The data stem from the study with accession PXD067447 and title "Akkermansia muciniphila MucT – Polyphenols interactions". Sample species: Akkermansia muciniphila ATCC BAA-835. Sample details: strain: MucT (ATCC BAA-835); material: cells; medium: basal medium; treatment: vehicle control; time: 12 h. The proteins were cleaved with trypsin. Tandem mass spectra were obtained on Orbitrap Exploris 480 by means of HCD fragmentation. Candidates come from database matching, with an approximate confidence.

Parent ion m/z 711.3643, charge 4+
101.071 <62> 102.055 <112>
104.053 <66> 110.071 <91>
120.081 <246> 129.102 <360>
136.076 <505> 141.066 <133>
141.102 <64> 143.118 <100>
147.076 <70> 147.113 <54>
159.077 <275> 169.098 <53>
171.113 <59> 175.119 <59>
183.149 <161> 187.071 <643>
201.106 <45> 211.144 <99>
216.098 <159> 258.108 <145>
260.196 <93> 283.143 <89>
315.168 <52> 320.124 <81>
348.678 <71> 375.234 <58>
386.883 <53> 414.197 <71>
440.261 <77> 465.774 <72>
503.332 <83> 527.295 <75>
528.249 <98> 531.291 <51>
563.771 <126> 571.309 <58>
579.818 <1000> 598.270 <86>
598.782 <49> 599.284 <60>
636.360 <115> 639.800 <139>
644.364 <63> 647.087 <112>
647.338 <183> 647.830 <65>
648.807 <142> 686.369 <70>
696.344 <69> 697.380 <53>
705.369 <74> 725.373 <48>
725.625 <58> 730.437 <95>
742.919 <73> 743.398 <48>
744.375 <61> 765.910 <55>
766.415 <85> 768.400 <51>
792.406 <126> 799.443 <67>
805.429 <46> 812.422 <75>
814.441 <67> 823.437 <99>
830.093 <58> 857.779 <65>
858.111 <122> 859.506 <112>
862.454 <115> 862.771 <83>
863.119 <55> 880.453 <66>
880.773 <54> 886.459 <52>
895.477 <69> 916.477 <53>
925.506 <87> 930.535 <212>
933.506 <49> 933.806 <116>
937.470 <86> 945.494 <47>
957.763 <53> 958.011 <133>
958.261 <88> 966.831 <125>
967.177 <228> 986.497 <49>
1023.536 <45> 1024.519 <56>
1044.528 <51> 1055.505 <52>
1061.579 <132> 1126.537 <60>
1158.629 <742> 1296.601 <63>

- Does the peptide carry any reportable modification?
  The answer is no.

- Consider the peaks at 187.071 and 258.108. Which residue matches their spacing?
  Gap of 71.037 observed, consistent with residue mass 71.037 for alanine (A).

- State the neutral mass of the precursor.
  Applying (m/z − 1.00728) × 4 yields 2841.428 Da.

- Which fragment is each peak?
  102.055 = E immonium, 104.053 = M immonium, 110.071 = H immonium, 120.081 = F immonium, 141.102 = int AP-CO, 159.077 = a2+, 169.098 = int AP, 175.119 = y1+, 183.149 = int PL-CO, 187.071 = b2+, 211.144 = int PL, 258.108 = b3+, 375.234 = y3+, 386.883 = y10+++, 465.774 = y8++, 503.332 = y4+, 531.291 = y9++, 571.309 = y10-NH3++, 579.818 = y10++, 599.284 = b11++, 636.360 = y11++, 647.087 = y23++++, 647.338 = y23++++ 13C, 696.344 = int PLFNSH, 705.369 = y19+++, 765.910 = y14++, 766.415 = y14++ 13C, 792.406 = y21+++, 814.441 = y15-H2O++, 823.437 = y15++, 830.093 = y22+++, 859.506 = y7+, 862.454 = y23+++, 930.535 = y8+, 945.494 = y17++, 1061.579 = y9+, 1158.629 = y10+

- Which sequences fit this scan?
  GEAPLFNSHMLDASTLPMAENLKLSR - 99%